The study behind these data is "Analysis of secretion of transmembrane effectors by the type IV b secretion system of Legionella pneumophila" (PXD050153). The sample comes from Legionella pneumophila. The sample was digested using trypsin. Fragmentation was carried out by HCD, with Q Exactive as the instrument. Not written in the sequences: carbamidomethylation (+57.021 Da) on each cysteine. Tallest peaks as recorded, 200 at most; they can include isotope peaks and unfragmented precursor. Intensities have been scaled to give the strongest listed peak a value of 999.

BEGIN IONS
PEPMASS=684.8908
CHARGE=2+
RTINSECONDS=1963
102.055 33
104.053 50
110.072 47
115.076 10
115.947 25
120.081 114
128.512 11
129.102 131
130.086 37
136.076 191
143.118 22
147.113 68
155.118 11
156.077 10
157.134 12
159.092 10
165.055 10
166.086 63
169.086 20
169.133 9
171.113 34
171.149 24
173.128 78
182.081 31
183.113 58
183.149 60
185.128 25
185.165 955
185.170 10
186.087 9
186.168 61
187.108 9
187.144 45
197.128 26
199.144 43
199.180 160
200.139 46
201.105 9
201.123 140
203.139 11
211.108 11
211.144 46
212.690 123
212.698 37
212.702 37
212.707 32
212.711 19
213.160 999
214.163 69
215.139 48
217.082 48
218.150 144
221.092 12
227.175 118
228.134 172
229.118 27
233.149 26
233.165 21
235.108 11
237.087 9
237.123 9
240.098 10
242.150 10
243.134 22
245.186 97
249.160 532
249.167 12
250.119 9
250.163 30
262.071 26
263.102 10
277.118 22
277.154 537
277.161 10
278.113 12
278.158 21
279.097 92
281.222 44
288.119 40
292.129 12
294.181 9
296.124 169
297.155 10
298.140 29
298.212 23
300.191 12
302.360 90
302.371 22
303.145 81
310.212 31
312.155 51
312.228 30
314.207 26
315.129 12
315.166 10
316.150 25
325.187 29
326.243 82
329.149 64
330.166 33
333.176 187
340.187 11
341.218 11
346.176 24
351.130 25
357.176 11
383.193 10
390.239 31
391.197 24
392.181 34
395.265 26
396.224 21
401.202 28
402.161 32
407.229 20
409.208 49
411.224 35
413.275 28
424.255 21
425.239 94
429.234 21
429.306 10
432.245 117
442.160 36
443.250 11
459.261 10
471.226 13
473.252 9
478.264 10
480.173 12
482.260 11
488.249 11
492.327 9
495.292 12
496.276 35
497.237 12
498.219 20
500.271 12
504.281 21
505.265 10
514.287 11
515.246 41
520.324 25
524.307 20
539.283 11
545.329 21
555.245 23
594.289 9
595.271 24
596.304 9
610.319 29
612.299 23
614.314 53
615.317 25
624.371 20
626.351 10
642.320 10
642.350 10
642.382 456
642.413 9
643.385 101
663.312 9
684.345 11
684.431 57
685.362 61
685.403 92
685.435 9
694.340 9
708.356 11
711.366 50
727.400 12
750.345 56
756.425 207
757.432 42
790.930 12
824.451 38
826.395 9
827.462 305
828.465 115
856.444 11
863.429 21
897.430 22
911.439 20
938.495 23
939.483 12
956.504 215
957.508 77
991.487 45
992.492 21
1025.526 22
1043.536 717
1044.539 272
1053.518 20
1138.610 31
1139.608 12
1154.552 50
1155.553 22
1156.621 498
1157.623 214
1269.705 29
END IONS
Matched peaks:
147.113: y1+ +K
218.150: y2+ +A
333.176: y3+ +D
432.245: y4+ +V
545.329: y5+ +L
642.382: y6+ +P
756.425: y7+ +N
827.462: y8+ +A
956.504: y9+ +E
1043.536: y10+ +S
1156.621: y11+ +L
1269.705: y12+ +L
213.160: b2+ +VL
326.243: b3+ +L
413.275: b4+ +S
727.400: b7+ +EAN
824.451: b8+ +P
129.102: y1-H2O+
130.086: y1-NH3+
200.139: y2-H2O+
201.123: y2-NH3+
315.166: y3-H2O+
316.150: y3-NH3+
624.371: y6-H2O+
938.495: y9-H2O+
939.483: y9-NH3+
1025.526: y10-H2O+
1138.610: y11-H2O+
626.351: y12-H2O++
395.265: b4-H2O+
524.307: b5-H2O+
185.165: a2+
183.149: internal-PL-CO
186.087: internal-AN
199.180: internal-LL-CO
211.144: internal-PL
217.082: internal-SE
227.175: internal-LL
288.119: internal-SEA
310.212: internal-PLV
312.155: internal-LSE-H2O
314.207: internal-LLS
315.129: internal-EAN
325.187: internal-NPL
330.166: internal-LSE
396.224: internal-ANPL
401.202: internal-LSEA
402.161: internal-SEAN
424.255: internal-NPLV
425.239: internal-PLVD
443.250: internal-LLSE
496.276: internal-PLVDA
102.055: imm(E)
186.168: a2+ 13C
214.163: b2+ 13C
643.385: y6+ 13C
757.432: y7+ 13C
828.465: y8+ 13C
957.508: y9+ 13C
1044.539: y10+ 13C
1139.608: y11-H2O+ 13C
1157.623: y11+ 13C
Sequence: VLLSEANPLVDAK [confident]
PTMs: none
Calculated monoisotopic mass: 1367.7660 Da
Mass error: +0.7 ppm
Intensity explained: 60%
Observed mass: 1367.767 Da
Residues the ladder does not order: none